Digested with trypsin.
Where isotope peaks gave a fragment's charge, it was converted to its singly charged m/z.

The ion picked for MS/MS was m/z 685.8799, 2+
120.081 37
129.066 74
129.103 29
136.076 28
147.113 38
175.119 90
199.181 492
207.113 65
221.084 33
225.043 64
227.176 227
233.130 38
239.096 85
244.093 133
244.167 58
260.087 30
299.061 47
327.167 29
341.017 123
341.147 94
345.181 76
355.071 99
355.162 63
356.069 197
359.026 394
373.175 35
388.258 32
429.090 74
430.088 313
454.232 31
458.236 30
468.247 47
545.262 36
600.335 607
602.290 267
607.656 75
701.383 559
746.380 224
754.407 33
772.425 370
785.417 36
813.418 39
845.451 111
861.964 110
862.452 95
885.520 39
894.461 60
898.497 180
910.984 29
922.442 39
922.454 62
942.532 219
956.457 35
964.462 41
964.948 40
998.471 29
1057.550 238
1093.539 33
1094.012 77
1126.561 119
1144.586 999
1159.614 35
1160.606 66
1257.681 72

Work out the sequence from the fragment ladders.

Taking the precursor at m/z 685.8799 with its charge of 2+, we get a neutral mass of 1369.745 Da.

y series, reading in from the C-terminus, initial value water plus a proton (19.018):
y1 147.113: +128.095 = K
y3 388.258: +241.145 = a gap (could be L/I + Q, in either order)
y5 600.335: +212.077 = a gap (could be D + P, in either order)
y6 701.383: +101.048 = T
y7 772.425: +71.042 = A
y8 885.520: +113.095 = L/I
y9 942.532: +57.012 = G
y10 1057.550: +115.018 = a gap consistent with D
y11 1144.586: +87.036 = S
y12 1257.681: +113.095 = L/I
Spacing between the final y ion and MH+: 113.07 = L/I

Putting the steps together: LLS[115.018]GLAT[212.077][241.145]K. This is not a full sequence. Each L may be isoleucine.

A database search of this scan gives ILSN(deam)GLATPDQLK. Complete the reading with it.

- N(deam): calculated 115.027, observed 115.018
- PD: calculated 212.080, observed 212.077
- QL: calculated 241.143, observed 241.145
The peptide's calculated mass is 1369.745 Da.

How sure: confident, 99%
Peak annotations: y1 +K at 147.113 | y3 +QL at 388.258 | y5 +PD at 600.335 | y6 +T at 701.383 | y7 +A at 772.425 | y8 +L at 885.520 | y9 +G at 942.532 | y10 +N(deam) at 1057.550 | y11 +S at 1144.586 | y12 +L at 1257.681 | b2 +IL at 227.176 | y1-H2O at 129.103 | y11-H2O at 1126.561 | b5-H2O at 468.247 | b8-NH3 at 754.407 | b11-H2O at 1093.539 | a2 at 199.181 | int. DQ at 244.093 | int. SN(deam)G at 260.087 | int. PDQ at 341.147 | int. LSN(deam)G at 373.175 | int. PDQL at 454.232